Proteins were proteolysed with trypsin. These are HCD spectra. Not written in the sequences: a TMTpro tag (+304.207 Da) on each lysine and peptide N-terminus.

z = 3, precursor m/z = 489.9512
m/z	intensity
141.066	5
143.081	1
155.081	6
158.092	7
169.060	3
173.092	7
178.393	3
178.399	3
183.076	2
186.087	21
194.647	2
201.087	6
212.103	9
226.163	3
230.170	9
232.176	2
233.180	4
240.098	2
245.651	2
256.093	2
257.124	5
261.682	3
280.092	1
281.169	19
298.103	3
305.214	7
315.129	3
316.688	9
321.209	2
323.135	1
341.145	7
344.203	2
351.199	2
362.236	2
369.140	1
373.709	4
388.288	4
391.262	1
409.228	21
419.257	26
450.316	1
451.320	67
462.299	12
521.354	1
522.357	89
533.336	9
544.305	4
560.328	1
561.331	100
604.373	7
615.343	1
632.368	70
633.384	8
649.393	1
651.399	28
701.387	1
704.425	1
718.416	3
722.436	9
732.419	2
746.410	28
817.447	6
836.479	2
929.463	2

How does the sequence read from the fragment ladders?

For precursor m/z 489.9512 and charge 3+: neutral mass 1466.832 Da.

We read the y series from the C-terminus, starting from water plus a proton (19.018):
y1 451.320: +432.302 = K(+304.21)
y2 522.357: +71.037 = A
y3 651.399: +129.042 = E
y4 722.436: +71.037 = A
y5 836.479: +114.043 = N
Gap from the last y ion to MH+: 631.36 = an unassigned stretch

Beginning at a proton (1.007), read the b ions from the N-terminus:
b1 419.257: +418.250 = N with the terminal +304.21
b3 561.331: +142.074 = possibly A + A
b4 632.368: +71.037 = A
b5 746.410: +114.042 = N
b6 817.447: +71.037 = A
From the last b ion up to MH+ less water: 632.38 = an unassigned stretch

Result: N<142.074>ANAEAK, incomplete where a mass is shown.

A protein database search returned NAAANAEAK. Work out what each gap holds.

142.074: AA, 142.074 by calculation
Its calculated mass is 1466.834 Da, and the precursor gives 1466.832.

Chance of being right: 0.99
Assigned peaks:
143.081,internal AA
158.092,internal AN-CO
173.092,internal AE-CO
183.076,internal AE-H2O
186.087,internal AN
201.087,internal AE
226.163,y1 2+
257.124,internal AAN
261.682,y2 2+
305.214,whole tag
315.129,internal NAE
391.262,a1
419.257,b1
451.320,y1
462.299,a2
522.357,y2
533.336,a3
544.305,b3-NH3
561.331,b3
604.373,a4
615.343,b4-NH3
632.368,b4
633.384,y3-H2O
651.399,y3
704.425,y4-H2O
718.416,a5
722.436,y4
746.410,b5
817.447,b6
836.479,y5
929.463,b7-NH3